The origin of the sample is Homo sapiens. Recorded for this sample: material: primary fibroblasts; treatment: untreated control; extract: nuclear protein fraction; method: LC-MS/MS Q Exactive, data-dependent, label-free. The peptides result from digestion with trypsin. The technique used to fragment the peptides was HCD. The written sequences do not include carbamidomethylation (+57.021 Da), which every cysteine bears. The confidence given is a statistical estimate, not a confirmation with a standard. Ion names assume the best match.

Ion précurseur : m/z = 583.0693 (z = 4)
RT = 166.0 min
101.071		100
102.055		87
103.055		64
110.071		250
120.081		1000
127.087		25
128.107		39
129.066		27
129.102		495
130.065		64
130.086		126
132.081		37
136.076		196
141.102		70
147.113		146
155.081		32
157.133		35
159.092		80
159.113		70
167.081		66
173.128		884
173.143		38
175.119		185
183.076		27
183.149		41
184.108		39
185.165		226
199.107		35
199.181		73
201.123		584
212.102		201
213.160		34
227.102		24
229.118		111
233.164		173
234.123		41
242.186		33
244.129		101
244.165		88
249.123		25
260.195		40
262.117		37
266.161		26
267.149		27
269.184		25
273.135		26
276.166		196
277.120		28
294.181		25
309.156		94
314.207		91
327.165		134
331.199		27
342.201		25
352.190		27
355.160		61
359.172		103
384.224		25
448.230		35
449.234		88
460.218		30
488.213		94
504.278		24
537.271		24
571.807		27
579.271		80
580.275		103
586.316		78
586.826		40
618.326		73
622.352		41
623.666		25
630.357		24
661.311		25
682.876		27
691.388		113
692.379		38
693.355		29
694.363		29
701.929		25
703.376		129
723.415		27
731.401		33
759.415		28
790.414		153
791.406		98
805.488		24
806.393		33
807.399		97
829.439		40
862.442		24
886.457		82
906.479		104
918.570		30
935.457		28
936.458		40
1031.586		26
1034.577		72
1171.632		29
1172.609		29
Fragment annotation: y1 (147.113), y2 (260.195), y5 (622.352), y6 (759.415), y7 (906.479), y8 (1034.577), y9 (1171.632), y9^2+ (586.316), y11^2+ (691.388), y12^3+ (504.278), y13^2+ (829.439), y14^2+ (886.457), y15^3+ (623.666), b2 (201.123), b3 (314.207), y1-18 (129.102), y1-17 (130.086), y2-18 (242.186), y11-17^2+ (682.876), b12-18^2+ (703.376), a2 (173.128), PN-28 internal (184.108), EP-28 internal (199.107), PN internal (212.102), EP internal (227.102), NF-28 internal (234.123), NF internal (262.117), HK internal (266.161), FPN internal (359.172), PNFE internal (488.213), Imm-E (102.055), Imm-H (110.071), Imm-F (120.081)
Suggested sequence: SLIFPNFEPLHKFHTNFLK
Certainty: firm
Elemental formula: C114H165N27O26 | Matched intensity: 56% | Measured neutral mass: 2328.248 Da